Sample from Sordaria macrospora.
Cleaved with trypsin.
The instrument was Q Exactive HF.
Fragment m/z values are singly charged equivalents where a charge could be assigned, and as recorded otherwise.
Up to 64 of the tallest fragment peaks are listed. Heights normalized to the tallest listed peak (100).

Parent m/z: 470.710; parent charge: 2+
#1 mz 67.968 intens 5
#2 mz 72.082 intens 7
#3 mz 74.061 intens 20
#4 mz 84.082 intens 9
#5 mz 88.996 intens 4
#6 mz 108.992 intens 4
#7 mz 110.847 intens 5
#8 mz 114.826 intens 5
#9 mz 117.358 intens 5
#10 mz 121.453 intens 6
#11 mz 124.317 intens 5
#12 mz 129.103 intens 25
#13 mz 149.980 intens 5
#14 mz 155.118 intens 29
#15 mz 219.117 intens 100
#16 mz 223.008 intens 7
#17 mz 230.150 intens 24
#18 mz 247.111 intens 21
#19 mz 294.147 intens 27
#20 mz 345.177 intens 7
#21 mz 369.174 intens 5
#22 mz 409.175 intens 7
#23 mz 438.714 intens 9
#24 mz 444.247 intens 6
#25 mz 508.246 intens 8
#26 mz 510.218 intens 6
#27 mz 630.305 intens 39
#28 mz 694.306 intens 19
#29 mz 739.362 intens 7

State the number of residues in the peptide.
Length: 8 residues.

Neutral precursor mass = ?
Subtract 1.00728 from the m/z and multiply the result by 2: 939.405 Da.

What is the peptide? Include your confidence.
M[+15.9949]VADVDM[+15.9949]K [confident, 99%]

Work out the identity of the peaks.
Imm-V 72.082 | Imm-K-NH3 84.082 | y(1)-H2O 129.103 | a(2) 219.117 | y(2)-CH4SO 230.150 | b(2) 247.111 | y(2) 294.147 | y(3)-CH4SO 345.177 | b(4)-CH4SO 369.174 | y(3) 409.175 | y(4)-CH4SO 444.247 | y(4) 508.246 | y(6)-CH4SO 630.305 | y(6) 694.306

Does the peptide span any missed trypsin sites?
None.